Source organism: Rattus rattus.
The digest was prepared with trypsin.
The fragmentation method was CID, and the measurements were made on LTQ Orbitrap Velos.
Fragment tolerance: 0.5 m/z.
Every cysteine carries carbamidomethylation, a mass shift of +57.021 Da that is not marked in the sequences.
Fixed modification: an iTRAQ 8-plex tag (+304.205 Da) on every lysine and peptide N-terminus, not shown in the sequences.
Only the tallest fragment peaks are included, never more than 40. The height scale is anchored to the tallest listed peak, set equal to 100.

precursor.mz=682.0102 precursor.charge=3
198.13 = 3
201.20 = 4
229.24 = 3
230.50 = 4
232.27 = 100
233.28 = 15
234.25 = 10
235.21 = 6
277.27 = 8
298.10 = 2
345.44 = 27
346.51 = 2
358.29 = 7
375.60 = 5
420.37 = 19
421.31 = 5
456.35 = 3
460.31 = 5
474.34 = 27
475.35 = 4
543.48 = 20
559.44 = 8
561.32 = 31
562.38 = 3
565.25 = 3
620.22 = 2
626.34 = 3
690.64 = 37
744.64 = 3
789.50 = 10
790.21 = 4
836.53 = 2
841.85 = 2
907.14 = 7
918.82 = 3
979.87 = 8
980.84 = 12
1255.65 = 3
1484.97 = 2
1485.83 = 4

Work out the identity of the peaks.
y2	232.27
y3	345.44
y4	474.34
y5	561.32
y6	690.64
y7	789.50
y8	918.82
b1	420.37
b8	1255.65
b13++	907.14
y4-H2O	456.35
y5-H2O	543.48
b1 M+1	421.31
y4 M+1	475.35
y5 M+1	562.38

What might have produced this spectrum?
DPLSDFFEVESELGR
Reliability: very strong, 99%
Other contenders: n/a

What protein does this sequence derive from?
Calcium/calmodulin-dependent protein kinase type IV (Camk4, P13234, Rattus norvegicus), residues 36 to 50; it is shared, with other genes numbering 1.